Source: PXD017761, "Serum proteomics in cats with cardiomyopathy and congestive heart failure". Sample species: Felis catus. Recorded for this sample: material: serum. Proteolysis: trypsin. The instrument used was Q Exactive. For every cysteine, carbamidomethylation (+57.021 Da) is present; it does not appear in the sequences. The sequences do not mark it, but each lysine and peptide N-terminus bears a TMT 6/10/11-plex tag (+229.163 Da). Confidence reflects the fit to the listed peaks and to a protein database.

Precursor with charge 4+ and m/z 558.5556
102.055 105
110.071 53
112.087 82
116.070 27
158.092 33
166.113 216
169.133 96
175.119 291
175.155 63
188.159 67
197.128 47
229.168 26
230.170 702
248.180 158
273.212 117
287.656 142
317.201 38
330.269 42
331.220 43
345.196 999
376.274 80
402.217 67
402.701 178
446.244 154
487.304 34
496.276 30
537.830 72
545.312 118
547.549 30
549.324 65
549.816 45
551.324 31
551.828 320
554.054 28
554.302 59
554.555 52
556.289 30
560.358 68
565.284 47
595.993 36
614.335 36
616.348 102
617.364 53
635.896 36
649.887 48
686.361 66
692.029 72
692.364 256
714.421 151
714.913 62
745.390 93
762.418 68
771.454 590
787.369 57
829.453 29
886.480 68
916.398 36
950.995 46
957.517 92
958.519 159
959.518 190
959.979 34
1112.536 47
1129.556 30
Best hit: SEVAEKPVETENERR
Reliability: 99%
Other candidates: none found
Formula: C88[13C]8H161N25[15N]2O33
Theoretical neutral mass: 2230.1959 Da
Explained intensity: 45%
Cleavages seen: 12 of 14
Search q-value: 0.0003
Protein: Inter-alpha-trypsin inhibitor heavy chain 4 (ITIH4, A0ABI7XZM6)
Taxon: Felis catus
Measured neutral mass: 2230.193 Da
Residues whose order the peaks leave open: P7-V8, T10-E11
Annotated peaks: 102.055 = imm(E); 112.087 = imm(R-NH3); 158.092 = y1-NH3; 166.113 = y2++; 175.119 = y1; 230.170 = intact tag; 287.656 = y4++; 317.201 = b1; 331.220 = y2; 402.701 = y6++; 446.244 = b2; 496.276 = y10+++; 545.312 = b3; 551.828 = b6++; 554.054 = parent-H2O++++; 554.302 = parent-NH3++++; 554.555 = parent-NH3++++ isotope; 556.289 = y4-H2O; 565.284 = y9++; 595.993 = y13+++; 616.348 = b4; 649.887 = b8++; 686.361 = b14+++; 745.390 = b5; 787.369 = y6-NH3; 829.453 = b11++; 886.480 = b12++; 950.995 = b13++; 1112.536 = y9-NH3; 1129.556 = y9